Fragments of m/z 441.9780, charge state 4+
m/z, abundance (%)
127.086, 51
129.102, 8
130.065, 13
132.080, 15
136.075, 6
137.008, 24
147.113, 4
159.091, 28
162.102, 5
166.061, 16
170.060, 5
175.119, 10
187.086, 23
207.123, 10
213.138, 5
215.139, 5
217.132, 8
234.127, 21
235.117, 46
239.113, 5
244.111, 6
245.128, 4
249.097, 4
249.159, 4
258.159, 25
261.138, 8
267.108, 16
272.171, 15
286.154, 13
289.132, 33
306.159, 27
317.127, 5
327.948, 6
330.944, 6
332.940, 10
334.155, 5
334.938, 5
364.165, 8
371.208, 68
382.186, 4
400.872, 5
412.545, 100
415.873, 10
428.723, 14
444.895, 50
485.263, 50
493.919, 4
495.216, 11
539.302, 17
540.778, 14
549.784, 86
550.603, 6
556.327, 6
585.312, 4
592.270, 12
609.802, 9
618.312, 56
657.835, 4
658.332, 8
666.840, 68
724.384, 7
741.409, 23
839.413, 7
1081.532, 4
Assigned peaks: y1 +R 175.119, y2 +P 272.171, y5 +GAR 556.327, y7 +GQ 741.409, y7++ 371.208, y8++ +D 428.723, y9++ +L 485.263, y10++ +E 549.784, y11++ +H 618.312, y11+++ 412.545, y12++ +P 666.840, y12+++ 444.895, y13+++ +F 493.919, b2 +VW 286.154, y5-NH3 539.302, y7-NH3 724.384, y8-NH3 839.413, y10-NH3 1081.532, y10-H2O++ 540.778, y11-NH3++ 609.802, y12-H2O++ 657.835, y12-NH3++ 658.332, a2 258.159, internal PH-CO 207.123, internal FP-CO 217.132, internal PH 235.117, internal HE-CO 239.113, internal FP 245.128, internal HE-H2O 249.097, internal HE 267.108, internal WF-CO 306.159, internal WF 334.155, internal FPH 382.186, internal HELD 495.216, internal PHELD 592.270, imm W 159.091
Call: VWFPHELDGQGARPR
Match probability: 0.99
Molecular formula: C80H117N25O21
Monoisotopic mass: 1763.8856 Da
Mass error: -1.5 ppm
Share of listed intensity explained: 73%
Bond coverage: 10 of 14
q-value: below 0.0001
Measured neutral mass: 1763.883 Da

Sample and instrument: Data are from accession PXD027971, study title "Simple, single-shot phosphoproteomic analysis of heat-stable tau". Species in the dataset: Macaca mulatta and Rattus norvegicus. Conditions of this sample: material: dorsolateral prefrontal cortex; time: 25.3 years of age; age group: aged; extract: heat-stable fraction, total lysate (unenriched). Proteins were proteolysed with trypsin. The experiment used Q Exactive as its mass spectrometer.